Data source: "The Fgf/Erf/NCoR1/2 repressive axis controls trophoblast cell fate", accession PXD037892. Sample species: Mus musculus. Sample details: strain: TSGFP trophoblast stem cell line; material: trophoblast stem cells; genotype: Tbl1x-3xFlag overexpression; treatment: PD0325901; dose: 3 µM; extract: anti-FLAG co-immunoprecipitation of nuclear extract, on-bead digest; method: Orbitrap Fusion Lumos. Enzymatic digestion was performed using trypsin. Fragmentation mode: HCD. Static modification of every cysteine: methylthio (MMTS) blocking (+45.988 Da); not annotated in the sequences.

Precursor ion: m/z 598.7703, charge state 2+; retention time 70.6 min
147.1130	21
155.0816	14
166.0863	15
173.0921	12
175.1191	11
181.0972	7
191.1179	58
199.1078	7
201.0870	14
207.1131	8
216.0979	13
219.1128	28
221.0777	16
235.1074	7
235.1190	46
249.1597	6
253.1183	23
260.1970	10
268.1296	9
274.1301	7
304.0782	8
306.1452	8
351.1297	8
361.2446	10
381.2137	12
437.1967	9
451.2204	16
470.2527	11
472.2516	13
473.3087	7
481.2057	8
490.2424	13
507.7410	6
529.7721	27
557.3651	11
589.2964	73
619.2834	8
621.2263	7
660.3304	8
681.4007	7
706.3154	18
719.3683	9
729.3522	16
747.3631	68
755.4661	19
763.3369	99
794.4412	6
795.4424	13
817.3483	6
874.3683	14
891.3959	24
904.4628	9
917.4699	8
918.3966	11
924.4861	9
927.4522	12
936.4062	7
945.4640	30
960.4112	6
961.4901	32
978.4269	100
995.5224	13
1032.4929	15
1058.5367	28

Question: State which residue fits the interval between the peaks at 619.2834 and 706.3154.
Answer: A residue mass of 87.0320, that of serine (S), matches the observed gap of 87.0320.

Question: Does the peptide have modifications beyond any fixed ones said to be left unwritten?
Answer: No.

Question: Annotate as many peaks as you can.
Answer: 175.1191 [y1]; 490.2424 [y3]; 619.2834 [y4]; 706.3154 [y5]; 763.3369 [y6]; 891.3959 [y7]; 978.4269 [y8]; 219.1128 [b2]; 306.1452 [b3]; 874.3683 [y7-NH3]; 437.1967 [y7-H2O²⁺]; 960.4112 [y8-H2O]; 481.2057 [y8-NH3²⁺]; 191.1179 [a2]

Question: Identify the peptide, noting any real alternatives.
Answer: AFSQGSEWER
Match probability: 0.99
Looks chimeric with: HPGCPTPVTIK/2 at m/z 598.30, with 147.1130 [y1]; 235.1190 [b2]; 260.1970 [y2]; 361.2446 [y3]; 557.3651 [y5]; 755.4661 [y7]; 904.4628 [y8]; 936.4062 [b9]; 961.4901 [y9]; 1058.5367 [y10]